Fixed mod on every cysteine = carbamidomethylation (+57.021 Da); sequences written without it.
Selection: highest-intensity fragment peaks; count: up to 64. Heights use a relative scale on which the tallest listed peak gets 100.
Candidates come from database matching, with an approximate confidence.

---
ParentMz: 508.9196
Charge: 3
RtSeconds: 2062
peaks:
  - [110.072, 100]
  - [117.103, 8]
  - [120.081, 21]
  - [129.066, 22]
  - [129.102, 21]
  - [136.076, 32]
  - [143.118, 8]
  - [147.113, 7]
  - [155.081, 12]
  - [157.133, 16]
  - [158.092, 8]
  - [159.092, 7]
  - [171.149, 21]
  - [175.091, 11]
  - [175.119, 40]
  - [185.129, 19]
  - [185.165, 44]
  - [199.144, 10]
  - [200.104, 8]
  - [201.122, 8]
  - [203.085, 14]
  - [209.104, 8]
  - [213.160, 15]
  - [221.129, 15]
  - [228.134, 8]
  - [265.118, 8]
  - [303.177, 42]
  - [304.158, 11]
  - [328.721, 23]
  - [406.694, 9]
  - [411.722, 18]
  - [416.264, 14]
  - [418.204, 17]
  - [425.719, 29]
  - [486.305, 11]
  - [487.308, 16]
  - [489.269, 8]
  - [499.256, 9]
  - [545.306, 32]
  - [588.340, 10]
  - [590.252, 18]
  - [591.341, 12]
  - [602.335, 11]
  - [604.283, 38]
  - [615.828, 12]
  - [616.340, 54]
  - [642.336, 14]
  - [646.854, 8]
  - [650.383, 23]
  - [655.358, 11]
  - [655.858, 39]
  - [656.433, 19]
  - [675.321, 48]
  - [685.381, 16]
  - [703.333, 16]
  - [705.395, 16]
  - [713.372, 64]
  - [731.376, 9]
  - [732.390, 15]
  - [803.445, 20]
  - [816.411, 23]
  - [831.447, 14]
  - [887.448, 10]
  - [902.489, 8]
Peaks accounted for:
mz,ion
175.119,y1 +R
303.177,y3 +AG
418.204,y4 +D
604.283,y5 +W
675.321,y6 +A
406.694,y7++ +H
642.336,b5
713.372,b6 +A
425.719,b7++ +H
158.092,y1-NH3
685.381,a6
110.072,immonium H
159.092,immonium W
Sequences that fit:
1. WRDALAHAWDAGR (99%)
Elemental formula: C68H97N23O18
Calculated mass: 1523.7382 Da
Precursor error: -0.8 ppm
Bond coverage: 7 of 12
Precursor neutral mass: 1523.737 Da

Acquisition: The sample analysed here came from Frankia alni ACN14a. The sample: strain: ACN14a. Digested with trypsin. The peptides were measured on Q Exactive.